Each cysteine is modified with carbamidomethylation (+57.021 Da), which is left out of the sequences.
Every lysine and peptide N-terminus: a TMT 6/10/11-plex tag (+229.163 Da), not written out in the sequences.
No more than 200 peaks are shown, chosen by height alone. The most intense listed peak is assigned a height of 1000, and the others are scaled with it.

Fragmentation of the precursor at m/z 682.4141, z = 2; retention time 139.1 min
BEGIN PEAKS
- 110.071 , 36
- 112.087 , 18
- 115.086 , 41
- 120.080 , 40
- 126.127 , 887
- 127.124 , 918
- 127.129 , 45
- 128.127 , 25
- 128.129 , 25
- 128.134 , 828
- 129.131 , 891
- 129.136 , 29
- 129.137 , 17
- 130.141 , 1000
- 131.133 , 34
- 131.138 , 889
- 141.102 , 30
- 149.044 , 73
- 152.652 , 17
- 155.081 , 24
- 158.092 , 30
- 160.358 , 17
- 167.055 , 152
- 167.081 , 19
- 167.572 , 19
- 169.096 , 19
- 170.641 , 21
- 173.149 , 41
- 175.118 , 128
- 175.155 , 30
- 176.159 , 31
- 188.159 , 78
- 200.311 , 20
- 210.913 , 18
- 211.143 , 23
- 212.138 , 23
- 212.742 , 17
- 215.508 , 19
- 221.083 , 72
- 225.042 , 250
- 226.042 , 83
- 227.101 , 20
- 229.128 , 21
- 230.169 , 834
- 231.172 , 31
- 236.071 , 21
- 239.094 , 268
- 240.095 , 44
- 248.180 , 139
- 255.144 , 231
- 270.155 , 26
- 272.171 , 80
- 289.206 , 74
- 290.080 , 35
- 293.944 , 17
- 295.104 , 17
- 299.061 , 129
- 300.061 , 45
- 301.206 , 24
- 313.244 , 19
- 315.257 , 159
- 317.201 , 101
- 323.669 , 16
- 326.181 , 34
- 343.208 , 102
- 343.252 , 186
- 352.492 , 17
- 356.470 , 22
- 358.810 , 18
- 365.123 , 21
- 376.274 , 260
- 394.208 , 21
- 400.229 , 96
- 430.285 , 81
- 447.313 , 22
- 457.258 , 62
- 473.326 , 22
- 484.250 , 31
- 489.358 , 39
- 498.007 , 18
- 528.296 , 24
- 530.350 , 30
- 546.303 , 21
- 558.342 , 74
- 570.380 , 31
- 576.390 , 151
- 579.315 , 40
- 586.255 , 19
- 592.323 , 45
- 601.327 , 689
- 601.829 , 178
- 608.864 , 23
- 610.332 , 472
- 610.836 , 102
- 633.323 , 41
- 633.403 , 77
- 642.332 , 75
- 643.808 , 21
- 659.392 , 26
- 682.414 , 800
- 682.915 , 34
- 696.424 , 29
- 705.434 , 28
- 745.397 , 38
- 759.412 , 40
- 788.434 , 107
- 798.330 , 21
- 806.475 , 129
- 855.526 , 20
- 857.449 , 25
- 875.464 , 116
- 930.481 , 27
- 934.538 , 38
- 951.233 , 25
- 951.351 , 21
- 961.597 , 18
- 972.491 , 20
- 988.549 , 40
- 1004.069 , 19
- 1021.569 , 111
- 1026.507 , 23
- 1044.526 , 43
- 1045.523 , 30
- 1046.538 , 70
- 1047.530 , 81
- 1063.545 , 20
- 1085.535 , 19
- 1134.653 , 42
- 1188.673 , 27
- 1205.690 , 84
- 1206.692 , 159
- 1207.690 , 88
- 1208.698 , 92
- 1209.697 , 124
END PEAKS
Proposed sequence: LSQTESLK
Confidence in the match: 99%
Competing matches: n/a
Chemical formula: C54[13C]8H108N12[15N]2O19
From protein: Tektin (CHLREDRAFT_24358, A8J8F6)
Precursor neutral mass: 1362.814 Da
Residues whose order the peaks leave open: none
Peak identities:
376.274  y1 +K
489.358  y2 +L
576.390  y3 +S
705.434  y4 +E
806.475  y5 +T
934.538  y6 +Q
1021.569  y7 +S
343.252  b1 +L
430.285  b2 +S
558.342  b3 +Q
659.392  b4 +T
788.434  b5 +E
875.464  b6 +S
988.549  b7 +L
857.449  b6-H2O
315.257  a1
530.350  a3
682.414  parent++
230.169  whole tag
126.127  tag reporter
127.124  tag reporter
127.129  tag reporter
128.127  tag reporter
128.129  tag reporter
128.134  tag reporter
129.131  tag reporter
129.136  tag reporter
129.137  tag reporter
130.141  tag reporter
131.133  tag reporter
131.138  tag reporter
231.172  whole tag M+1
682.915  parent++ M+1

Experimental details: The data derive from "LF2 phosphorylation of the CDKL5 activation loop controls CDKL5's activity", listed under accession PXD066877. This one is from Chlamydomonas reinhardtii. Sample conditions: method: TMT 6-plex, Q Exactive Plus. The proteins had been digested by trypsin. The peptide ions were fragmented by HCD.